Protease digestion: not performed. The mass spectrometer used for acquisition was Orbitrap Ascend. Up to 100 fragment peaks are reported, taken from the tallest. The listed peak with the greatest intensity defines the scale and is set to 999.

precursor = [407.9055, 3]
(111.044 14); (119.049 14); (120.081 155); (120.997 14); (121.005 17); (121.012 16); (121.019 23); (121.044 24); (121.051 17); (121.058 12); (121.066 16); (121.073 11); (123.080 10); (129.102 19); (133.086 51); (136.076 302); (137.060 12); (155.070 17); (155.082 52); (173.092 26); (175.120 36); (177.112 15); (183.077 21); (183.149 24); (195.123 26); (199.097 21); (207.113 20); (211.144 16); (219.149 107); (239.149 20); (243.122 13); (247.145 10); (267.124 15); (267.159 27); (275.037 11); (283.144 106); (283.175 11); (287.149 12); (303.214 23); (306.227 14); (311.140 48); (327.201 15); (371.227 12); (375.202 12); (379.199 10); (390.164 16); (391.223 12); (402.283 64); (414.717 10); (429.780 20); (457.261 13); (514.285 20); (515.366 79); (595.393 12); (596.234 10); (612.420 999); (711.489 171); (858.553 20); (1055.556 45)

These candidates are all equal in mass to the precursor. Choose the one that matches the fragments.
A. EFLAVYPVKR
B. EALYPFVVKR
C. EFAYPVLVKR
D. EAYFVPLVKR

D
Compare the matched b and y ions: 3 for A, 3 for B, 5 for C and 8 for D.

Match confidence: secure, 99%
Fragment ions:
m/z 120.081: Imm-F
m/z 136.076: Imm-Y
m/z 173.092: a2
m/z 175.120: y1
m/z 183.077: b2-H2O
m/z 183.149: int. PL-CO
m/z 211.144: int. PL
m/z 219.149: int. FV-CO
m/z 247.145: int. FV
m/z 283.144: int. YF-CO
m/z 303.214: y2
m/z 311.140: int. YF
m/z 402.283: y3
m/z 429.780: y7²⁺
m/z 515.366: y4
m/z 595.393: y5-NH3
m/z 612.420: y5
m/z 711.489: y6
m/z 858.553: y7